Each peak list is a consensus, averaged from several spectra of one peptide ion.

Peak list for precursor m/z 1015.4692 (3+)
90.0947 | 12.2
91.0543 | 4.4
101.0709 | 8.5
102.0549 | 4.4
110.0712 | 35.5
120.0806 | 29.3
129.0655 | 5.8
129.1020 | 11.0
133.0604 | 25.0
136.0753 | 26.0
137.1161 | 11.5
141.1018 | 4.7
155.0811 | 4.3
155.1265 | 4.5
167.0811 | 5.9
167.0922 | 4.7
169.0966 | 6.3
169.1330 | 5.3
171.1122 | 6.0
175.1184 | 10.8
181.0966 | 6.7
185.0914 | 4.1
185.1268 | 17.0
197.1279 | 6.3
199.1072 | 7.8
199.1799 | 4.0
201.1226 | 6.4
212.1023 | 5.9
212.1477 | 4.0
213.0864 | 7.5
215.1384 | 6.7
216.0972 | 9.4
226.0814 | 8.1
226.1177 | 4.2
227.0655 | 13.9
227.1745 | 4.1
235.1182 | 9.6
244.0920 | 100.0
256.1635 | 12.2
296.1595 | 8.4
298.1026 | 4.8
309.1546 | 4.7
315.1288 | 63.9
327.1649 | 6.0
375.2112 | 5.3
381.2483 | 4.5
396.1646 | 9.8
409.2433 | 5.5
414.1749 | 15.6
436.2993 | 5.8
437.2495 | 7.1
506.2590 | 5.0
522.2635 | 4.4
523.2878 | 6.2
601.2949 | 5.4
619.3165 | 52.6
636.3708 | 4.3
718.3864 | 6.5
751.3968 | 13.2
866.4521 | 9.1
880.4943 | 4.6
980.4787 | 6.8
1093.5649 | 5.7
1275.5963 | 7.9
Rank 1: DQAVPPTINLDNPDEGC[Carbamidomethyl]DLDFVPHEAR[Label:13C(6)15N(4)]
Confidence: fairly confident
PTMs: carbamidomethylation on C17 and a heavy SILAC label on R27 | Formula: C123[13C]6H196N32[15N]4O47S | Intensity explained: 64% | Cleavages seen: 9 of 26 | Protein: 3-oxoacyl-[acyl-carrier-protein] synthase 2 (fabF, P0AAI5)
Interpreted peaks:
ion	m/z
Q immonium	101.0709
E immonium	102.0549
H immonium	110.0712
F immonium	120.0806
int(VP-CO)	169.1330
int(AV)	171.1122
int(PT-H2O)	181.0966
int(PD-CO)	185.0914
y1	185.1268
int(VP)	197.1279
int(PT)	199.1072
int(NP)	212.1023
int(PD)	213.0864
int(TI)	215.1384
a2	216.0972
b2-H2O	226.0814
b2-NH3	227.0655
int(PH)	235.1182
b2	244.0920
y2	256.1635
int(PPT)	296.1595
b3-NH3	298.1026
b3	315.1288
int(PPTI)	409.2433
y4	522.2635
int(PPTIN)	523.2878
y5	619.3165
int(PPTINL)	636.3708
y6	718.3864
y8	980.4787
y9	1093.5649

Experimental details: The sample material stems from Escherichia coli. The technique used to fragment the peptides was HCD.